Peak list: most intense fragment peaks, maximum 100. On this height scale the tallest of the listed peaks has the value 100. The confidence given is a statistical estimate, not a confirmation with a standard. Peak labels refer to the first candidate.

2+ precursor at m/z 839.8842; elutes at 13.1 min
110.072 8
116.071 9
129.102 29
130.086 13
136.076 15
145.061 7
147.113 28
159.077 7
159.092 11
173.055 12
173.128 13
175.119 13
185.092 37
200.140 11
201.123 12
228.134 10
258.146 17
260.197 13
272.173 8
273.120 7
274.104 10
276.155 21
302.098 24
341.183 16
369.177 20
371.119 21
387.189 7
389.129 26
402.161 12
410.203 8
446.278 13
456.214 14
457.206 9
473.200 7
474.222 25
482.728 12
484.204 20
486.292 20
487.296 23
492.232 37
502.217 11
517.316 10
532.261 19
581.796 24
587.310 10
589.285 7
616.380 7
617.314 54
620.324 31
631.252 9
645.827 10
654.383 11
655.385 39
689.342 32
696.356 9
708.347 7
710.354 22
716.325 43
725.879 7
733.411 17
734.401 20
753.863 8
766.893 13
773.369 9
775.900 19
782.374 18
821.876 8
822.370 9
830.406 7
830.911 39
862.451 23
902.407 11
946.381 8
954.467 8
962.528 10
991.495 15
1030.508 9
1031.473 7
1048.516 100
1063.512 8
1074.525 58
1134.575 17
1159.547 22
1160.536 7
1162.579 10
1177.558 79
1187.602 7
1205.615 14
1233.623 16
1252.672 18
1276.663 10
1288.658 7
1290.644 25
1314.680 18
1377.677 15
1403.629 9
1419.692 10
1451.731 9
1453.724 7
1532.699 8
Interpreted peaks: [(147.113, "y1 +K"), (276.155, "y2 +E"), (492.232, "y4 +SE"), (620.324, "y5 +K"), (733.411, "y6 +I"), (862.451, "y7 +E"), (991.495, "y8 +E"), (1048.516, "y9 +G"), (1177.558, "y10 +E"), (589.285, "y10++"), (1290.644, "y11 +L"), (645.827, "y11++"), (1377.677, "y12 +S"), (689.342, "y12++"), (753.863, "y13++ +E"), (782.374, "y14++ +G"), (173.055, "b2 +N[Deamidated]G"), (302.098, "b3 +E"), (389.129, "b4 +S"), (502.217, "b5 +L"), (631.252, "b6 +E"), (1403.629, "b13"), (129.102, "y1-H2O"), (130.086, "y1-NH3"), (258.146, "y2-H2O"), (387.189, "y3-H2O"), (474.222, "y4-H2O"), (1030.508, "y9-H2O"), (1159.547, "y10-H2O"), (1160.536, "y10-NH3"), (773.369, "y14-H2O++"), (371.119, "b4-H2O"), (484.204, "b5-H2O"), (145.061, "a2"), (274.104, "a3"), (173.128, "SL-CO internal"), (201.123, "SL internal")]
Peptide candidates:
#1 N[Deamidated]GESLEGEEIKSEEK (prob. 99%)
Molecular formula: C68H111N17O32; Theoretical neutral mass: 1677.7581 Da; Backbone bonds with an ion: 13 of 14; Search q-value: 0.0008; Protein match: 26S proteasome regulatory subunit RPN1 (RPN1, P38764); Precursor neutral mass: 1677.754 Da; Residues the ladder does not order: S12-E13

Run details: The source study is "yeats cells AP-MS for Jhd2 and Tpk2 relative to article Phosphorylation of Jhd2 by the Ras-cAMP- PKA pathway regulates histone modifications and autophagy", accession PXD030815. This one is from Saccharomyces cerevisiae. The protein sample was treated with trypsin for digestion. Fragmentation was carried out by HCD, with Q Exactive HF as the instrument.